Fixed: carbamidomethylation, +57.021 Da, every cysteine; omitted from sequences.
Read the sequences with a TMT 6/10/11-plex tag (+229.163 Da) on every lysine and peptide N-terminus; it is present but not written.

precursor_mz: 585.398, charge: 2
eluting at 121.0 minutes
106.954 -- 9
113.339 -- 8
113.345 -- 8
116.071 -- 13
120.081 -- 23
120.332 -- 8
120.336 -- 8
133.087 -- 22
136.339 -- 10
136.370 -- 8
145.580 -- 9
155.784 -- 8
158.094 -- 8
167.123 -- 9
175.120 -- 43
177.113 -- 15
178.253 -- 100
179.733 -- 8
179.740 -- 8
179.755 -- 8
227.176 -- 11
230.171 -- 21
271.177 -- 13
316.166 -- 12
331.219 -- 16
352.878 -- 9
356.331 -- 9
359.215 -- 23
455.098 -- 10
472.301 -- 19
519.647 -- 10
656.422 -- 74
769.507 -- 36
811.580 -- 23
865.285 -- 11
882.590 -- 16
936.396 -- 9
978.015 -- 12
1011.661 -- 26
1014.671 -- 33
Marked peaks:
- 175.120: y1 +R
- 811.580: y7
- 359.215: b1 +E
- 472.301: b2 +I
- 656.422: b4 +LA
- 769.507: b5 +I
- 882.590: b6 +L
- 158.094: y1-NH3
- 271.177: y2-NH3
- 331.219: a1
- 230.171: cleaved tag
Proposed peptide: EILAILLR (0.98)
Chemical formula: C52[13C]4H101N12[15N]O13
Monoisotopic mass: 1168.7746 Da
Matched intensity: 40%
Bonds covered: 6 of 7
Measured neutral mass: 1168.781 Da

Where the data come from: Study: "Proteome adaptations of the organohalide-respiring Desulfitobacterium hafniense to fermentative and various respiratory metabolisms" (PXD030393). This sample is of Desulfitobacterium hafniense DCB-2 origin. Desulfitobacterium hafniense strain DCB-2 was grown in six conditions (pyruvate fermentation and five respiratory combinations of electron donors: pyruvate, lactate, H2; and acceptors: fumarate, the organohalide 3-chloro-4-hydroxyphenylacetate) to identify proteins linked to each energy metabolism. Triplicate cultures (18 samples) were split over two TMT10plex sets with a pooled bridge channel, each set fractionated into 12 OFF-Gel fractions. The sample: strain: DCB-2; material: cells; extract: OFF-Gel peptide fraction; fraction: 06. Proteins were digested with trypsin. Mass spectrometer: Orbitrap Fusion Lumos. Fragmentation method: HCD.